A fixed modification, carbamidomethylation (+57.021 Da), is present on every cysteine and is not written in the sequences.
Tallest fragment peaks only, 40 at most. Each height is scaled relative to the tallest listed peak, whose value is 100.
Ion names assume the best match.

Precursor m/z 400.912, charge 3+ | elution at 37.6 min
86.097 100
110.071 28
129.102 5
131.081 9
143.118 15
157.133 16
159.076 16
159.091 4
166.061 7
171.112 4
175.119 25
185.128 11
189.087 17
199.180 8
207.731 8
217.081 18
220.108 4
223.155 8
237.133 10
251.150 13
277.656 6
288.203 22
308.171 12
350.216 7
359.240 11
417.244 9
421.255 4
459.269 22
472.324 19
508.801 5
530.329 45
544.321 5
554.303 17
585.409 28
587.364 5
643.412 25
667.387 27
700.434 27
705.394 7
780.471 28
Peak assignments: {"175.119": "y1", "288.203": "y2", "417.244": "y3", "554.303": "y4", "277.656": "y4 2+", "667.387": "y5", "780.471": "y6", "459.269": "y7 2+", "508.801": "y8 2+", "544.321": "y9 2+", "185.128": "b2", "421.255": "b4", "157.133": "a2", "143.118": "int AV-CO", "171.112": "int AV", "223.155": "int HL-CO", "237.133": "int VH", "251.150": "int HL", "308.171": "int AVH", "350.216": "int VHL", "86.097": "immonium L/I", "110.071": "immonium H"}
Leading candidate: LAVHLIHELR 0.99
Chemical formula: C55H93N17O13
Theoretical neutral mass: 1199.7139 Da
Explained intensity: 60%
Backbone bonds with an ion: 9 of 9
Residues whose order the peaks leave open: none

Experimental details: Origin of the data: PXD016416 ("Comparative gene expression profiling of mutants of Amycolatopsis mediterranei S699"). The biological material was derived from Amycolatopsis mediterranei S699. Protein cleavage by trypsin. Acquisition was done on Q Exactive.